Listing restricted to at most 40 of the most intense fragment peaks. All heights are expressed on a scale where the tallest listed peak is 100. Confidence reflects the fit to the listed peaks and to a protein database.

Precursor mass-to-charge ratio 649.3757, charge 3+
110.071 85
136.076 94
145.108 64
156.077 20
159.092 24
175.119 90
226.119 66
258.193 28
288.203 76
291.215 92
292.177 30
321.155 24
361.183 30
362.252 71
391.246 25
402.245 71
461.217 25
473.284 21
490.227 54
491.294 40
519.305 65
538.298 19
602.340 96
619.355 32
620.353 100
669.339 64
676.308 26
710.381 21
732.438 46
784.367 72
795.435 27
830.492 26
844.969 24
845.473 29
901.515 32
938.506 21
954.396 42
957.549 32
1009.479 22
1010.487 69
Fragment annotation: y_1 +K[+144.1021] (291.215), y_2 +A (362.252), y_3 +E (491.294), y_4 +Q (619.355), y_5 +L (732.438), y_7 +PQ (957.549), b_1 +[+144.1021]-F (292.177), b_2 +V (391.246), b_3 +Q (519.305), b_4 +T (620.353), b_6 +PI (830.492), y_3-H2O (473.284), b_4-H2O (602.340), cleaved tag (145.108)
Proposed peptides:
1. [+144.1021]-FVQTPIASPQLQEAK[+144.1021] isolated at M+1 (prob. 90%)
Elemental formula: C83[13C]6H145N21[15N]2O25
Theoretical neutral mass: 1944.0924 Da
Share of listed intensity explained: 39%
Precursor neutral mass: 1945.105 Da (M+1 peak)
Residues whose order the peaks leave open: P5-I6, A7-S8, P9-Q10

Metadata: The sample derives from Mus musculus. Conditions of this sample: material: sperm; itraq mix: Cmtm4 knockout and wild type. Digestion enzyme: trypsin. The mass spectrometer used for acquisition was Q Exactive.